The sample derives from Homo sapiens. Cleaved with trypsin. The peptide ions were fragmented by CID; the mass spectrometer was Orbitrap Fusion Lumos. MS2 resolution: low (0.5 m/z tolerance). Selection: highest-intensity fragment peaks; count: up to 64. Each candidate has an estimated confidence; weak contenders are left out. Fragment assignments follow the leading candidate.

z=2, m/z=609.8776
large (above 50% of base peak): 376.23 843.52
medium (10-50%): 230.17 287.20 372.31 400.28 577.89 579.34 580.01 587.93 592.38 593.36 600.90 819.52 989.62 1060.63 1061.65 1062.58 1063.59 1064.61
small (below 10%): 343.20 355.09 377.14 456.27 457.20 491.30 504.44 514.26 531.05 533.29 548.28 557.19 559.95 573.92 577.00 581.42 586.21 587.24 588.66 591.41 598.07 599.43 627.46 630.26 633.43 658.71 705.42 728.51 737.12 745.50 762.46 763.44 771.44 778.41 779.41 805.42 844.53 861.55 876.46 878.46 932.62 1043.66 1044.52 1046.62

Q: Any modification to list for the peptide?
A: Yes, as follows: a TMT 6/10/11-plex tag on the N-terminus and a TMT 6/10/11-plex tag on K8.

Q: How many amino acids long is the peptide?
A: 8 residues long.

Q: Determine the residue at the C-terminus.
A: K = lysine.

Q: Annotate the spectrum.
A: 376.23 is y1 +K[+229.1629], 491.30 is y2 +D, 592.38 is y3 +T, 705.42 is y4 +L, 762.46 is y5 +G, 819.52 is y6 +G, 932.62 is y7 +L, 287.20 is b1 +[+229.1629]-G, 400.28 is b2 +L, 457.20 is b3 +G, 514.26 is b4 +G, 627.46 is b5 +L, 728.51 is b6 +T, 843.52 is b7 +D, 745.50 is y5-17, 372.31 is a2, 599.43 is a5, 600.90 is parent-18^2, 377.14 is y1 M+1, 763.44 is y5 M+1, 844.53 is b7 M+1

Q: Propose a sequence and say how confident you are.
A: [+229.1629]-GLGGLTDK[+229.1629]
Conf.: 99%

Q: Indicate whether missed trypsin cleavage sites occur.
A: Count: 0.

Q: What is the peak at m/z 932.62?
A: Ion: y7. m/z: 932.62. Corresponds to the last 7 residues (LGGLTDK), charge 1+.

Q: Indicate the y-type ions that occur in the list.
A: y1, y2, y3, y4, y5, y6 and y7.